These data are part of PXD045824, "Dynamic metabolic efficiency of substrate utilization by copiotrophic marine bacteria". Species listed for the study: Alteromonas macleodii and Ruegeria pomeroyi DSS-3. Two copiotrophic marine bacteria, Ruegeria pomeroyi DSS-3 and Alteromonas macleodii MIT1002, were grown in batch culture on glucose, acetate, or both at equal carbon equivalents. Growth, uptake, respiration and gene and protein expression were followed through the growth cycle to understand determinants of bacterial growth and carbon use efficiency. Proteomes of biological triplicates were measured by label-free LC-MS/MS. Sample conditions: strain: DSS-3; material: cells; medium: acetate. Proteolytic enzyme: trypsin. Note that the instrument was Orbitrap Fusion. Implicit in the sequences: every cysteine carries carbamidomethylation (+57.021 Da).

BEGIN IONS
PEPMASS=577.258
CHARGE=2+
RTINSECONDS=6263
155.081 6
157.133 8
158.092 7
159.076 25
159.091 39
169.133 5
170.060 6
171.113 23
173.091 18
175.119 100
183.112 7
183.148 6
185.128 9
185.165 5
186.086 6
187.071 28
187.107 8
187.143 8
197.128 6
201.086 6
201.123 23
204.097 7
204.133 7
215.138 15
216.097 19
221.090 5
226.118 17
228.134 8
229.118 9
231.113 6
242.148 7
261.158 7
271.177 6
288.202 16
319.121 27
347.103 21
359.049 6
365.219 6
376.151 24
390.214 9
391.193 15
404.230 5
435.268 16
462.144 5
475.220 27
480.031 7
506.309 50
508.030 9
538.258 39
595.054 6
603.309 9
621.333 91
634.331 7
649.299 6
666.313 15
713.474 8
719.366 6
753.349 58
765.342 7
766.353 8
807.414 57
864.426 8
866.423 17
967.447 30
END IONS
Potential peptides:
1) GECWDAFLR: very strong, 99%
Modified residues: only the fixed ones
Molecular formula: C51H72N14O15S
Calculated monoisotopic mass: 1152.5022 Da
Intensity explained: 49%
Bonds covered: 7 of 8
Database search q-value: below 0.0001
Protein: Acetyltransferase, GNAT family (SPO2273, Q5LR58)
Residues: 47-55
Observed mass: 1152.501 Da
Assigned peaks: 175.119 is y1 | 288.202 is y2 | 435.268 is y3 | 506.309 is y4 | 621.333 is y5 | 807.414 is y6 | 967.447 is y7 | 187.071 is b2 | 347.103 is b3 | 158.092 is y1-NH3 | 271.177 is y2-NH3 | 475.220 is y7-H2O^2+ | 159.076 is a2 | 261.158 is int(FL) | 462.144 is int(CWD) | 159.091 is imm(W)
Another precursor seems to contribute: FNKPYDVLSQFTDR/3 at m/z 577.29, with 390.214 is b3 | 391.193 is y3 | 538.258 is y4 | 753.349 is y6 | 864.426 is b7